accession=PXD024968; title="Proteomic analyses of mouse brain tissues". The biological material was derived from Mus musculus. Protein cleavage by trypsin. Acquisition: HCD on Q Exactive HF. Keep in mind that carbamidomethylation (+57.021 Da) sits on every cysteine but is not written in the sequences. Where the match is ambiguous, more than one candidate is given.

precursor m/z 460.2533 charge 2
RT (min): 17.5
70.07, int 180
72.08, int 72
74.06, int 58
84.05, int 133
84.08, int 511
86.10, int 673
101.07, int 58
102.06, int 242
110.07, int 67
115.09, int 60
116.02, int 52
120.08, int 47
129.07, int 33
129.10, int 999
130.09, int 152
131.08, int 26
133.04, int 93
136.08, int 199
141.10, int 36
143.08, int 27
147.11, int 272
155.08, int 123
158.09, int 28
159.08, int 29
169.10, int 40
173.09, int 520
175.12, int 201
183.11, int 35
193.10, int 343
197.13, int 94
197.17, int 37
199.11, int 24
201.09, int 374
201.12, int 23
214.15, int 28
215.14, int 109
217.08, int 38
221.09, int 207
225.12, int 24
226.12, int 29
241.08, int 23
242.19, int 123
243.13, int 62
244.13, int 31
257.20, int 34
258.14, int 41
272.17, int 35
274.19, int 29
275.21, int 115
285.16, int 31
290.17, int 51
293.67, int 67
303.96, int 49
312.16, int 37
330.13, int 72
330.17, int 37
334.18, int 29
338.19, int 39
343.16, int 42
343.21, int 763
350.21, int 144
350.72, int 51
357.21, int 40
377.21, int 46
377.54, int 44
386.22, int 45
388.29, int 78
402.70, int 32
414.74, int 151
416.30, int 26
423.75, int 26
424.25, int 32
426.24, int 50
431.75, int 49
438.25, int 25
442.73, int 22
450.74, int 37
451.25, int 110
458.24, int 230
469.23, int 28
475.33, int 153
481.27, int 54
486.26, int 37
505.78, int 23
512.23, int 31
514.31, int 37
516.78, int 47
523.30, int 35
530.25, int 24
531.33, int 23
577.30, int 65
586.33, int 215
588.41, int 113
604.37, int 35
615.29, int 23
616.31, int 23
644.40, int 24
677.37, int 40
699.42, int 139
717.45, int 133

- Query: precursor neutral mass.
  918.492 Da, from (m/z − 1.00728) × 2.

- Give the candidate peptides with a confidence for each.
  1) GYLKDPAR - near certain, 99%

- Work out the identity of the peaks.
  {"343.21": "y3", "86.10": "L/I immonium", "84.08": "K-NH3 immonium", "193.10": "a2", "458.24": "y4", "586.33": "y5", "221.09": "b2", "175.12": "y1", "136.08": "Y immonium", "70.07": "P immonium", "350.21": "y6++", "451.25": "p-H2O++", "293.67": "y5++", "577.30": "b5", "431.75": "y7++", "357.21": "LKD internal", "285.16": "y5-NH3++", "334.18": "b3", "158.09": "y1-NH3"}

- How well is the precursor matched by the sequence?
  The m/z calculates to 460.2534, so the error is -0.3 ppm.